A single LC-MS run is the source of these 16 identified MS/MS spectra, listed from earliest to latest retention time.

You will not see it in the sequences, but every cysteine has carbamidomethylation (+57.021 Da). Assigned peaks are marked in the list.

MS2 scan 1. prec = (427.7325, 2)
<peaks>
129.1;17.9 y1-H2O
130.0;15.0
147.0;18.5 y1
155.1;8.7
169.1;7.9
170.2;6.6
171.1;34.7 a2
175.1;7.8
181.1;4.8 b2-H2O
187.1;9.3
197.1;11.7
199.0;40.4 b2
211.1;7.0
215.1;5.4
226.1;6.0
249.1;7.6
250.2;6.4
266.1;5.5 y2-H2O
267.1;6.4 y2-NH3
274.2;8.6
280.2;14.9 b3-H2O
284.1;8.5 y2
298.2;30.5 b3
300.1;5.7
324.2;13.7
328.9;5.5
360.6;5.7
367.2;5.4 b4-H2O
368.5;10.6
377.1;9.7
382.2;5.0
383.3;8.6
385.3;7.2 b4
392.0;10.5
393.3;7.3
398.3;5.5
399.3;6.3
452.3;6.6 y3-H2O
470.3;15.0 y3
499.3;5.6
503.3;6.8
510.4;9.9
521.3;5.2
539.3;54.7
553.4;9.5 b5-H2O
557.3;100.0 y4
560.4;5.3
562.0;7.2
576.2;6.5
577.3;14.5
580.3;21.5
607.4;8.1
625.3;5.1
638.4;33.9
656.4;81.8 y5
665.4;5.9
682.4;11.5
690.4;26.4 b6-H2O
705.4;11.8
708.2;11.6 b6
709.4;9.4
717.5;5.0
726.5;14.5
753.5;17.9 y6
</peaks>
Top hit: TPVSWHK, probability 99%
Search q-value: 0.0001
Order taken from the database: none

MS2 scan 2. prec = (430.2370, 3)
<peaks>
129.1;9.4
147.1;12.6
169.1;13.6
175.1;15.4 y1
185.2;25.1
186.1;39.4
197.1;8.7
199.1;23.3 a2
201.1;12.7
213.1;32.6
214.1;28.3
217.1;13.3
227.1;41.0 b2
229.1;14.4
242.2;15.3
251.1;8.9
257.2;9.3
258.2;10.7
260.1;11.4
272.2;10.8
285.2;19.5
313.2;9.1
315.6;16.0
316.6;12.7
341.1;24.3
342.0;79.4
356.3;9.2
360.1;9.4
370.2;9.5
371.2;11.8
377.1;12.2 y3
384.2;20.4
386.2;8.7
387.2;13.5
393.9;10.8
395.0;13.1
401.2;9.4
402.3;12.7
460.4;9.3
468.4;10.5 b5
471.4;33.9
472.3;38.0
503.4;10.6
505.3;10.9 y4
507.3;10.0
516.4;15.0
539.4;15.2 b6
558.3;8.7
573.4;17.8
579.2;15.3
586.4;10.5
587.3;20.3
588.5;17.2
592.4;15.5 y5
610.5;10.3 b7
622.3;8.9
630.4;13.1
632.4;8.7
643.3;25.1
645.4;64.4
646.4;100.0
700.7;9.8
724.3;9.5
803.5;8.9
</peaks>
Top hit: ILAAVAASSQDSR, probability 90%
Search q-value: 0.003
Order taken from the database: A3-V5, D11-S12

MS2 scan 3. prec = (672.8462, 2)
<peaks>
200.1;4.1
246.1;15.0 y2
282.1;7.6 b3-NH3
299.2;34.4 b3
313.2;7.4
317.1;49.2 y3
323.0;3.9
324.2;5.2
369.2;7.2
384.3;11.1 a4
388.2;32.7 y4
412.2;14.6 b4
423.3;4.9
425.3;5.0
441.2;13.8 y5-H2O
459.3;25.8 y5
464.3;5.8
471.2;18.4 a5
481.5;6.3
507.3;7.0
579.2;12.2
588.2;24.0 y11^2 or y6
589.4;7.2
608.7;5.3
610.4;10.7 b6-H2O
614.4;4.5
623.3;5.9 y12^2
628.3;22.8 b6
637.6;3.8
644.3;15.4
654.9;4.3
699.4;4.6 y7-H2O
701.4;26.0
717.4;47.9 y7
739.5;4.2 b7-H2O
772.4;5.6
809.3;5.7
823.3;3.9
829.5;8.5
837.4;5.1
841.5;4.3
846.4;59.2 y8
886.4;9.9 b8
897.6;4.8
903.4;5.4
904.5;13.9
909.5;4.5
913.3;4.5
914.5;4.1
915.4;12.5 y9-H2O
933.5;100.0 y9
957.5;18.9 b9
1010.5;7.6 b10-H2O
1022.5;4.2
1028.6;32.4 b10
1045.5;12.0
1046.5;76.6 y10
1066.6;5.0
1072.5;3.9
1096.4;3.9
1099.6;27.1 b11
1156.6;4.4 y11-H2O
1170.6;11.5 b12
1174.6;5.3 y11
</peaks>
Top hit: VAQLSEEEAAAAR, probability 99%
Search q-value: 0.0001
Order taken from the database: none

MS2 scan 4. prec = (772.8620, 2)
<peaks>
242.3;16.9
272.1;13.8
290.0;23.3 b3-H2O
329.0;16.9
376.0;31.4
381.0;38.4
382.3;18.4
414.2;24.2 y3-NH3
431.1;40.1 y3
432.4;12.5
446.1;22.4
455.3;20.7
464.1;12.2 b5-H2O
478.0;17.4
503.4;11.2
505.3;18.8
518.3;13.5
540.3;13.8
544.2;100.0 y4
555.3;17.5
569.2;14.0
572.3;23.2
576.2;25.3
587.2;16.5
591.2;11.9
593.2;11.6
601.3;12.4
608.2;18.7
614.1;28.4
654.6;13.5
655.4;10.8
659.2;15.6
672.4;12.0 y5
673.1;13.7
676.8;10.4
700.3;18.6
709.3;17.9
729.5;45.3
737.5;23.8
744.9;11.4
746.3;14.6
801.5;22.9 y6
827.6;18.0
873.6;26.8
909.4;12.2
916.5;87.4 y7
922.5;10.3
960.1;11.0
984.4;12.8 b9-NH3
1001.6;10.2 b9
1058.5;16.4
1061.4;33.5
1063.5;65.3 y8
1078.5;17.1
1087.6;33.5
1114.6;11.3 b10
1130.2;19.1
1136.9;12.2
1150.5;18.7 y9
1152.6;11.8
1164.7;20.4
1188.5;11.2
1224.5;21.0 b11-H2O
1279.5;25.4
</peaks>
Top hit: GSYSSFDEQLQQR, probability 99%
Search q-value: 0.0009
Order taken from the database: G1-S4, Q11-R13

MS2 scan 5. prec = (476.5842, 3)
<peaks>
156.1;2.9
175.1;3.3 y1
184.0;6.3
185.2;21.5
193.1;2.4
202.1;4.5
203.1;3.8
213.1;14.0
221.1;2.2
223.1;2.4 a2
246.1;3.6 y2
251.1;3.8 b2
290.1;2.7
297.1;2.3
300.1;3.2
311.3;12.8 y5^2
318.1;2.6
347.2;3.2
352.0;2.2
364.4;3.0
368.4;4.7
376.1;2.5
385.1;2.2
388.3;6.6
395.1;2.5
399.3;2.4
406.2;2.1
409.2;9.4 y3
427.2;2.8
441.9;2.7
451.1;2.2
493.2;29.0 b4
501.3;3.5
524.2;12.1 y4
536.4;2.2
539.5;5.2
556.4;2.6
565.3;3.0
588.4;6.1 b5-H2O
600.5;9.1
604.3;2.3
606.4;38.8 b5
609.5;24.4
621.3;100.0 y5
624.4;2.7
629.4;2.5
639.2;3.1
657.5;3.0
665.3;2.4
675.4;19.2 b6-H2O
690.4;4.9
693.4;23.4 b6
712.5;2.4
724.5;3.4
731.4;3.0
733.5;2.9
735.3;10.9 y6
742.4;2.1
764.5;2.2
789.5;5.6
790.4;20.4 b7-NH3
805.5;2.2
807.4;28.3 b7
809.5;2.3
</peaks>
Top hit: HLLELSNPDYAR, probability 99%
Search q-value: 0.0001
Order taken from the database: H1-L2, L3-E4

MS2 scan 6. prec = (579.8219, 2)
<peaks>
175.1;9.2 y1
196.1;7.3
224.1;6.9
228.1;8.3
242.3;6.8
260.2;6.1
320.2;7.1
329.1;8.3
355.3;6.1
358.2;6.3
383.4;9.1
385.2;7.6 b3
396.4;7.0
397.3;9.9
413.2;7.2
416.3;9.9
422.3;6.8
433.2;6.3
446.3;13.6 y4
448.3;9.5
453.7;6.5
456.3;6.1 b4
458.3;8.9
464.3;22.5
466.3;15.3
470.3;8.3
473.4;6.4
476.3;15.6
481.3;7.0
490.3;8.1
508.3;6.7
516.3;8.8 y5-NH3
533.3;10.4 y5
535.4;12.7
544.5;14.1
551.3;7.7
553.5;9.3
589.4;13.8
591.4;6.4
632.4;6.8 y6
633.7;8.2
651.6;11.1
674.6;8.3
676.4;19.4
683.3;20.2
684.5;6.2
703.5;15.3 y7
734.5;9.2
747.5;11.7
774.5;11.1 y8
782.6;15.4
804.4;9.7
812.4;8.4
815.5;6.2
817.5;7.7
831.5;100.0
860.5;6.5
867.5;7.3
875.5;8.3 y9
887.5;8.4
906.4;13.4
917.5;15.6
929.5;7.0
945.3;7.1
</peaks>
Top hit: WPTAAVSLASR, probability 90%
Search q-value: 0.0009
Order taken from the database: W1-P2, L8-S10

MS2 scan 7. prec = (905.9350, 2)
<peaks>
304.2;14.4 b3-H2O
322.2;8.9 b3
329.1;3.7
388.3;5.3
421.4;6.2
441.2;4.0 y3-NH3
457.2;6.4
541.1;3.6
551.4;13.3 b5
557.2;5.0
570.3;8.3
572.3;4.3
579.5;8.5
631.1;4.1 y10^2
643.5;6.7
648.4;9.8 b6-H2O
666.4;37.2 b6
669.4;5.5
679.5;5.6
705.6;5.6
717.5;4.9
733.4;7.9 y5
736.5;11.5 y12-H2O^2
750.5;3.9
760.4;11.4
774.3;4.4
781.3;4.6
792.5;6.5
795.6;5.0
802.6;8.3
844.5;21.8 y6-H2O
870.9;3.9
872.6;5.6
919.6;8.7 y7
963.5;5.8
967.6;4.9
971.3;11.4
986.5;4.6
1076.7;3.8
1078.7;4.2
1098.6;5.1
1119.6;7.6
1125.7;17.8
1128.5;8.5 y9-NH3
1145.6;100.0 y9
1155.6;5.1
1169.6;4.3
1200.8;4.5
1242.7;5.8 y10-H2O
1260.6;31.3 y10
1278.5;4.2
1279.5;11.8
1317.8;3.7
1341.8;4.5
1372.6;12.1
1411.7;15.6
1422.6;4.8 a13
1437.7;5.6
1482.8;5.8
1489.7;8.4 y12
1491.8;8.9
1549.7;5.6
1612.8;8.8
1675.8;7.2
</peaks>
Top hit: HALTQDPEGEQFPWR, probability 90%
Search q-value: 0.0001
Order taken from the database: H1-L3, T4-Q5, P7-E8, G9-E10, Q11-R15

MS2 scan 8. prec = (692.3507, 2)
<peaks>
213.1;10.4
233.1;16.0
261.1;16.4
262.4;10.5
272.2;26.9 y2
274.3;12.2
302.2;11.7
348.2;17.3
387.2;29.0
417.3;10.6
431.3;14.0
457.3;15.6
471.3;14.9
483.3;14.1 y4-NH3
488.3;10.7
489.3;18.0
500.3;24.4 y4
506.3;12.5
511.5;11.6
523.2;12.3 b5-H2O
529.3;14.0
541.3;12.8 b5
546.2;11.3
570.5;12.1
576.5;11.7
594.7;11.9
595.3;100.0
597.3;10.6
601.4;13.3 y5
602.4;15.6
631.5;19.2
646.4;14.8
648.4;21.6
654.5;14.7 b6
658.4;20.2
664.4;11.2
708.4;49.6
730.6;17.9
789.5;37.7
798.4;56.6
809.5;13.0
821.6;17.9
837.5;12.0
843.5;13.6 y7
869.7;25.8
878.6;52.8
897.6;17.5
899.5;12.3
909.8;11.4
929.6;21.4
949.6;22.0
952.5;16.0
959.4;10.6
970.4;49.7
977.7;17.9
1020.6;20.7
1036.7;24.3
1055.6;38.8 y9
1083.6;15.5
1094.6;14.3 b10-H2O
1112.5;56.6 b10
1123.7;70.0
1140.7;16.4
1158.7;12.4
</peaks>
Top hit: [Acetyl]-ATNPDIETDIPR, probability 90%
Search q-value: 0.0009
Order taken from the database: A1-N3, P4-D5, D9-I10, P11-R12

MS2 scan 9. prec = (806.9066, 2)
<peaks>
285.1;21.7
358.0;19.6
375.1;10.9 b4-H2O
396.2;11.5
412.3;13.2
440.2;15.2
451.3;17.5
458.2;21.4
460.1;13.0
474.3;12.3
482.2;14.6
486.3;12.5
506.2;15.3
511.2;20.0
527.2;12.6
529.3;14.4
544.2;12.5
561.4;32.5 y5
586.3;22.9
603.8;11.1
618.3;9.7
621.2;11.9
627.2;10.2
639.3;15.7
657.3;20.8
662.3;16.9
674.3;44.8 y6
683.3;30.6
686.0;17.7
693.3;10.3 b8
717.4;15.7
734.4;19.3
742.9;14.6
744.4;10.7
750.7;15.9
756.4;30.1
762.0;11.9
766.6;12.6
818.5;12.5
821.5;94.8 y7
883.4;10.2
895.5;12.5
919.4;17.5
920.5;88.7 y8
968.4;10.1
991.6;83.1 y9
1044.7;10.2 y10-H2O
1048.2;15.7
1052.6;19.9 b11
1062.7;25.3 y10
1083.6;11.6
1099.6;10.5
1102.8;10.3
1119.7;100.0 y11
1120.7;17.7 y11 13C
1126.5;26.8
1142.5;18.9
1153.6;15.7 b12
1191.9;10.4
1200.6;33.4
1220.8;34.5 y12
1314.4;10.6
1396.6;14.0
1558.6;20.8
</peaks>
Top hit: MSSSTGAAVFLTDTPK, probability 99%
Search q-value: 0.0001
Order taken from the database: M1-S4, D13-K16

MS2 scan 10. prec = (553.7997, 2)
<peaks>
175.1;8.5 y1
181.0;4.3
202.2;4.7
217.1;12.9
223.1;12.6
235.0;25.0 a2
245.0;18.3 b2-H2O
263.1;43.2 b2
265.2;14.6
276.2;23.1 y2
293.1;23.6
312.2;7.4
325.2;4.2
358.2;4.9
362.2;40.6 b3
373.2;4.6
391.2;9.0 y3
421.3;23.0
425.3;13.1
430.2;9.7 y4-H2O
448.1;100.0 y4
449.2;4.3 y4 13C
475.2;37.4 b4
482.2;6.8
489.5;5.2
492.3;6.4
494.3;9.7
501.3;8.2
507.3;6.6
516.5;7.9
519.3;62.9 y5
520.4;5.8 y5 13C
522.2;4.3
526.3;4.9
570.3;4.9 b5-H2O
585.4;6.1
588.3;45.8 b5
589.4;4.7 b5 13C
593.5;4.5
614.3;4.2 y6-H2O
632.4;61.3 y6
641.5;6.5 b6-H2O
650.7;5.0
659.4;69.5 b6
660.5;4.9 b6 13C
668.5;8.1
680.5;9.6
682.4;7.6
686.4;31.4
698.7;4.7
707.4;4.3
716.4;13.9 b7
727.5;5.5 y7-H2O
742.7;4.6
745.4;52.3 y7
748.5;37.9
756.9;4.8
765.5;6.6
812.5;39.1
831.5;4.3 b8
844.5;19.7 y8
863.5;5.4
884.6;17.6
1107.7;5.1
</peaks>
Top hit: DFVILAGDTR, probability 99%
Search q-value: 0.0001
Order taken from the database: D1-F2

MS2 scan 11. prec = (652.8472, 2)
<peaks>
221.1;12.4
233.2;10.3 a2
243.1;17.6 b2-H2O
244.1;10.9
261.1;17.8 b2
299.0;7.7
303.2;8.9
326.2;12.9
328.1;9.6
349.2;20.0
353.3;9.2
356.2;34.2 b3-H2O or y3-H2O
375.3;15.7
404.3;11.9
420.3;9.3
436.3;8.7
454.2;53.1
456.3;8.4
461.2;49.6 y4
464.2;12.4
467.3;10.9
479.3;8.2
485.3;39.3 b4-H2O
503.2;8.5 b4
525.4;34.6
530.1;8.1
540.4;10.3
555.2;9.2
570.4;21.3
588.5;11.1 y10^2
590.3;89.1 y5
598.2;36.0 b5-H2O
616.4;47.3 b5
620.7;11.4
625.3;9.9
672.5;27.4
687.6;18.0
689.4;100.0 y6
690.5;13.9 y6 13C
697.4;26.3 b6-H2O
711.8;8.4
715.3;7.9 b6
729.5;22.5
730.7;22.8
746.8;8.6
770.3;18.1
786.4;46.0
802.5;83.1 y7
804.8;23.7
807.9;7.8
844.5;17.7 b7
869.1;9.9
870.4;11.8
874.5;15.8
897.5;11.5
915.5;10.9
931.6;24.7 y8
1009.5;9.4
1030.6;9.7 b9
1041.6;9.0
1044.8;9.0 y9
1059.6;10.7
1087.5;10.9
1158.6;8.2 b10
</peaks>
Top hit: EMLEIVESVQK, probability 98%
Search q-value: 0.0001
Order taken from the database: S8-V9

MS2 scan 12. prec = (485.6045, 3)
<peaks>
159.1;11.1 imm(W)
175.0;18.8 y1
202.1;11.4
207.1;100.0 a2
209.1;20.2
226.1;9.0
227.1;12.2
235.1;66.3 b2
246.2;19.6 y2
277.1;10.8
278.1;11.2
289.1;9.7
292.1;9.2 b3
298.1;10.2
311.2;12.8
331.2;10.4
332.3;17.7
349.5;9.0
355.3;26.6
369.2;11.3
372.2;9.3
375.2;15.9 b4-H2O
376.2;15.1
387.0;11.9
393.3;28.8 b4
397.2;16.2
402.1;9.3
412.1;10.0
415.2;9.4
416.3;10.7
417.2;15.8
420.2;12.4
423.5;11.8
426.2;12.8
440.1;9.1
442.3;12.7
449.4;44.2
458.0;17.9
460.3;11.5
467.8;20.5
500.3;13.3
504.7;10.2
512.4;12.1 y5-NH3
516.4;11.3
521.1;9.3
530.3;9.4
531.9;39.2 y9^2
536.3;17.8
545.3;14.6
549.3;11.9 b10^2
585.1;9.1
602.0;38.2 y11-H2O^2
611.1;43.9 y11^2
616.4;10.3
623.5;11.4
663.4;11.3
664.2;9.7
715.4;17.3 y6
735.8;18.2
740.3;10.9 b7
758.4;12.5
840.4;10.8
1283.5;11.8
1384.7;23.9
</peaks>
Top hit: YAGTPLHWAVLAR, probability 99%
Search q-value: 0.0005
Order taken from the database: Y1-A2, P5-H7, W8-V10

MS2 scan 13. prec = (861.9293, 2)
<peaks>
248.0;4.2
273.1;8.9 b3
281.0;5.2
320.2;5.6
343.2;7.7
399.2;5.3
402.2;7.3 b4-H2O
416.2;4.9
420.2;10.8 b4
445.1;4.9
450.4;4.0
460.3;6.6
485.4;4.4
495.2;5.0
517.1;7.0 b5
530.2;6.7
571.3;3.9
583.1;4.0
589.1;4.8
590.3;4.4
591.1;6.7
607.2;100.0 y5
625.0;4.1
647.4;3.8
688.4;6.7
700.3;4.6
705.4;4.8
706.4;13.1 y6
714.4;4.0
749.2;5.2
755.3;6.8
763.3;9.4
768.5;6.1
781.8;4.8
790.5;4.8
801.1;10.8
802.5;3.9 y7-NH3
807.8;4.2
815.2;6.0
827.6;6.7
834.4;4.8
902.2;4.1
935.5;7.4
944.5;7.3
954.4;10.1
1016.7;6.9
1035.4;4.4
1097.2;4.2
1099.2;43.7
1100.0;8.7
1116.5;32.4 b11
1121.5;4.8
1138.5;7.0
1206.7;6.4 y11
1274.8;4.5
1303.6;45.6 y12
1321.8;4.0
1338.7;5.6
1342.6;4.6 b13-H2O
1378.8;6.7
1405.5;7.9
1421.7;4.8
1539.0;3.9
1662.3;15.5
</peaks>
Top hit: GSQFPGNTDLVPFSEK, probability 90%
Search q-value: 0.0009
Order taken from the database: G1-Q3, G6-L10, P12-K16

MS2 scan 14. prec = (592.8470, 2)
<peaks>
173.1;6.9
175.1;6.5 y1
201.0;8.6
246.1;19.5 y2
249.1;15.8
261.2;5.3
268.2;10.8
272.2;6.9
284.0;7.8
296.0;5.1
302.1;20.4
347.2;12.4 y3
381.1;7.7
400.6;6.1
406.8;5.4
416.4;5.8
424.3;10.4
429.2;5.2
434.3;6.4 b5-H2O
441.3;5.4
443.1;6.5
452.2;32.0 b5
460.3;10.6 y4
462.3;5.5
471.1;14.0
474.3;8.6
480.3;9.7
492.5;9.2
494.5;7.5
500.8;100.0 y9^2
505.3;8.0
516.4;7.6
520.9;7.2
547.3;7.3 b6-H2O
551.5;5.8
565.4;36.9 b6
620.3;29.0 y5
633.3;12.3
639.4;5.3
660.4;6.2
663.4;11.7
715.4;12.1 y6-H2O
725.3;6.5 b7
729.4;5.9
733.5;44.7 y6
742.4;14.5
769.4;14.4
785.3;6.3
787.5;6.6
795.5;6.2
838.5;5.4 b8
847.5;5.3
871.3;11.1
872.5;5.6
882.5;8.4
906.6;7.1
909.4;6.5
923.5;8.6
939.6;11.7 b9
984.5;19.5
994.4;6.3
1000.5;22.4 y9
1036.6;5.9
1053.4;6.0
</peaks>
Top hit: ALPGLICLTAR, probability 99%
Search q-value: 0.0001
Order taken from the database: A1-L2, P3-L5

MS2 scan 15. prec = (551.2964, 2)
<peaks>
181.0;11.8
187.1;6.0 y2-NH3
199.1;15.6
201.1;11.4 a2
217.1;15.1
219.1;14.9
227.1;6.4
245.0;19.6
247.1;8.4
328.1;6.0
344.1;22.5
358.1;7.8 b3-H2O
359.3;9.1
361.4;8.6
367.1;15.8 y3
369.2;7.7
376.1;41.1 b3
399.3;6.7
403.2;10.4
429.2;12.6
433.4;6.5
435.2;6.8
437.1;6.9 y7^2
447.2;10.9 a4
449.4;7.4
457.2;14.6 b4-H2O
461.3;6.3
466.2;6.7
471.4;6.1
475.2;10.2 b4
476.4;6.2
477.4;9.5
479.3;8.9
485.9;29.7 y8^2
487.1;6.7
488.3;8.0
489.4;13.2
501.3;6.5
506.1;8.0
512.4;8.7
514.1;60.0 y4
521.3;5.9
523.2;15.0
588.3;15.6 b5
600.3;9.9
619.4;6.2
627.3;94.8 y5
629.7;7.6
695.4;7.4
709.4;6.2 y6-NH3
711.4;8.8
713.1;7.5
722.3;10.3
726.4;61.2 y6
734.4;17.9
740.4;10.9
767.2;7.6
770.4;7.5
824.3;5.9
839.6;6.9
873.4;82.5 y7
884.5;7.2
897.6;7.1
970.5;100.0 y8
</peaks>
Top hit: MPFVLFYGK, probability 99%
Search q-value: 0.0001
Order taken from the database: Y7-K9

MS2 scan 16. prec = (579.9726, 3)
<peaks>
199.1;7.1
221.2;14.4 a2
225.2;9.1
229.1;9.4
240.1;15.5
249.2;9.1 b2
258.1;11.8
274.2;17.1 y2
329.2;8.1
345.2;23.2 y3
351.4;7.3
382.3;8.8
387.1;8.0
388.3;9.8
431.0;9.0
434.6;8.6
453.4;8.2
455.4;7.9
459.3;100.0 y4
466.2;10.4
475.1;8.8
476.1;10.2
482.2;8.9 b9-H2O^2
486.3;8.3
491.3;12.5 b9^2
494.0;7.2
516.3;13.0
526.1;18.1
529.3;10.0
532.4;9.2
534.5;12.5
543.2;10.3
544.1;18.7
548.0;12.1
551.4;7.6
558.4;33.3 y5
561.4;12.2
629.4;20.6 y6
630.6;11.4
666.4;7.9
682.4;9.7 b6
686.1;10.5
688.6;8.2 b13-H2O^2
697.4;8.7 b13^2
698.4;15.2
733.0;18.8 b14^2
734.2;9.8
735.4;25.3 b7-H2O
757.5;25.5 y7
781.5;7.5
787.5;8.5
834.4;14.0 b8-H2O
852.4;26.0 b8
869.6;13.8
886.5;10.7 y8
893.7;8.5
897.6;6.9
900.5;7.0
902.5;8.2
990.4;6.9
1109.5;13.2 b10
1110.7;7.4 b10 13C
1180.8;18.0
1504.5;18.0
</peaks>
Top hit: TFGFQTAVEQAVNAVR, probability 99%
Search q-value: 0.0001
Order taken from the database: T1-F2, G3-T6, A7-V8, V15-R16

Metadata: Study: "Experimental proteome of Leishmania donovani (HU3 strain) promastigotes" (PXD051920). Organism(s): Leishmania donovani. The sample: strain: HU3; material: promastigote cells; time: mid-logarithmic growth phase; medium: RPMI with 10% fetal bovine serum and hemin. The protease used was trypsin. Instrument = LTQ Orbitrap Velos. The fragment scans are low resolution (about ±0.5 m/z).